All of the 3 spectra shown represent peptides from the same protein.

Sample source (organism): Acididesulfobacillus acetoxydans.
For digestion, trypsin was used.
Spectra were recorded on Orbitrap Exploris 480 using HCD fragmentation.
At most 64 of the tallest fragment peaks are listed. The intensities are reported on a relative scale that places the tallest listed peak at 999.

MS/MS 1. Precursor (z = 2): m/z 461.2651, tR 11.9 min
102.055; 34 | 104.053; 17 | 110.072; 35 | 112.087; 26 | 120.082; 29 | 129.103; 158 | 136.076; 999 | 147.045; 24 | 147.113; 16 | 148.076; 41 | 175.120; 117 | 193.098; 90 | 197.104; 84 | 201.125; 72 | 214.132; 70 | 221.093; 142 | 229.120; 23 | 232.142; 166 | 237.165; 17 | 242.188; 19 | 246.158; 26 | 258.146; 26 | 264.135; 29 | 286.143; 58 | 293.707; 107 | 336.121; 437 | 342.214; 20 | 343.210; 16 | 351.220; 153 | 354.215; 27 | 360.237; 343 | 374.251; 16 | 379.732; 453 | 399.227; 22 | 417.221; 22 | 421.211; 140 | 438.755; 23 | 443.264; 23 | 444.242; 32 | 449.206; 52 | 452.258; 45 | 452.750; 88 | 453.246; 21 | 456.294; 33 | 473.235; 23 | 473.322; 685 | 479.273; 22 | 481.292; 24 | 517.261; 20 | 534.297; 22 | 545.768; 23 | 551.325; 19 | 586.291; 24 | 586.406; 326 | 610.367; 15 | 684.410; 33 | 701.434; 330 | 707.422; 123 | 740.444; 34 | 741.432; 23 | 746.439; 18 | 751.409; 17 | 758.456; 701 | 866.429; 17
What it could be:
  YGDILKGR | 99%
Fragment matches: 175.120 = y1; 232.142 = y2; 360.237 = y3; 473.322 = y4; 237.165 = y4++; 586.406 = y5; 293.707 = y5++; 701.434 = y6; 351.220 = y6++; 758.456 = y7; 379.732 = y7++; 221.093 = b2; 336.121 = b3; 449.206 = b4; 214.132 = y2-H2O; 343.210 = y3-NH3; 456.294 = y4-NH3; 684.410 = y6-NH3; 342.214 = y6-H2O++; 740.444 = y7-H2O; 741.432 = y7-NH3; 193.098 = a2; 421.211 = a4; 452.258 = parent-H2O++; 452.750 = parent-NH3++; 201.125 = internal DI-CO; 229.120 = internal DI; 242.188 = internal LK; 286.143 = internal GDI; 399.227 = internal GDIL; 112.087 = imm. R-NH3; 136.076 = imm. Y

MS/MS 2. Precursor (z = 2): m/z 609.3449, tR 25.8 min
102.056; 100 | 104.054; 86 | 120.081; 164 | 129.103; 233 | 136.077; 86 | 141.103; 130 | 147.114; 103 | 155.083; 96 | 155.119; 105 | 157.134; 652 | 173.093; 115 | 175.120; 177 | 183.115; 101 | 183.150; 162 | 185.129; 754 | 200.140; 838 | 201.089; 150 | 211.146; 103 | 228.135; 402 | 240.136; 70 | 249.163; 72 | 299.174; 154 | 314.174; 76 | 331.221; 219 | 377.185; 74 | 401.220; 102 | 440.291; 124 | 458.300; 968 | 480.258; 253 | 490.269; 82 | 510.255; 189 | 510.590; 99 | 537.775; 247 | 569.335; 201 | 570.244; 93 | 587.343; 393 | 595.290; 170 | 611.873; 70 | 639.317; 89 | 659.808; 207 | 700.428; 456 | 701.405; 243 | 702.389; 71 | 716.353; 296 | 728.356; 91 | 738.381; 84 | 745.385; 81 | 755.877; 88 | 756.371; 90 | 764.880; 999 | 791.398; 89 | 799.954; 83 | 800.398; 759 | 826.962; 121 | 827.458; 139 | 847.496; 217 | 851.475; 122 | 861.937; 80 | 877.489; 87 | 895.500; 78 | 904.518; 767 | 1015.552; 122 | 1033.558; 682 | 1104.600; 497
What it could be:
  IAEGFIEPTLK | 99%
Fragment matches: 147.114 = y1; 458.300 = y4; 587.343 = y5; 700.428 = y6; 847.496 = y7; 904.518 = y8; 1033.558 = y9; 1104.600 = y10; 185.129 = b2; 314.174 = b3; 129.103 = y1-H2O; 440.291 = y4-H2O; 569.335 = y5-H2O; 1015.552 = y9-H2O; 157.134 = a2; 173.093 = internal AE-CO; 201.089 = internal AE; 102.056 = imm. E; 120.081 = imm. F

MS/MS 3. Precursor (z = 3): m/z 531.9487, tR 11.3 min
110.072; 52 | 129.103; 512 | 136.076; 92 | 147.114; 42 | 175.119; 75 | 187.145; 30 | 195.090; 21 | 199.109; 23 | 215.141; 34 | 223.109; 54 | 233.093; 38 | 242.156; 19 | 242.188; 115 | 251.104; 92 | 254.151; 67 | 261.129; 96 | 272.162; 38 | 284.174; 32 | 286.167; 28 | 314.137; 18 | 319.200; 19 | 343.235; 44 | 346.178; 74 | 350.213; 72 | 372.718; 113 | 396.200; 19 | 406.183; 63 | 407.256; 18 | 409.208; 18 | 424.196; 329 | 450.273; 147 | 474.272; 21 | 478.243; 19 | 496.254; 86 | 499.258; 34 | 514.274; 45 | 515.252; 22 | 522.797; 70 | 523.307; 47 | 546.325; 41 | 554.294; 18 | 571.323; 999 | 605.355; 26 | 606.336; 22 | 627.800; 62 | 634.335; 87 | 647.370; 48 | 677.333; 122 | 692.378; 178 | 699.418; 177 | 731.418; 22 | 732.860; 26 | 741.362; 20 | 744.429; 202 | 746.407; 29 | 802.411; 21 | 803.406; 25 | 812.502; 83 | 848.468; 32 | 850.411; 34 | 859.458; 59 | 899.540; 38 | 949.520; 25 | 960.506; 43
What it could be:
  HGASAPLTDPTTQAVK | 99%
Fragment matches: 147.114 = y1; 546.325 = y5; 647.370 = y6; 744.429 = y7; 372.718 = y7++; 859.458 = y8; 960.506 = y9; 195.090 = b2; 424.196 = b5; 261.129 = b6++; 634.335 = b7; 850.411 = b9; 129.103 = y1-H2O; 406.183 = b5-H2O; 396.200 = a5; 606.336 = a7; 314.137 = internal TDP; 110.072 = imm. H
Likely also present: YSLKPVAER, charge 2, m/z 531.80; its peaks: 175.119 = y1; 251.104 = b2; 474.272 = y4; 571.323 = y5; 699.418 = y6; 812.502 = y7; 899.540 = y8

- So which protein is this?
  HI0933 protein (DEACI_2484, A0A8S0W406).

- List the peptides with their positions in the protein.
  HGASAPLTDPTTQAVK (120-135), YGDILKGR (355-362), IAEGFIEPTLK (369-379).

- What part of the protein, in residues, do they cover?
  The protein has 479 residues and they cover 35 of them (7%).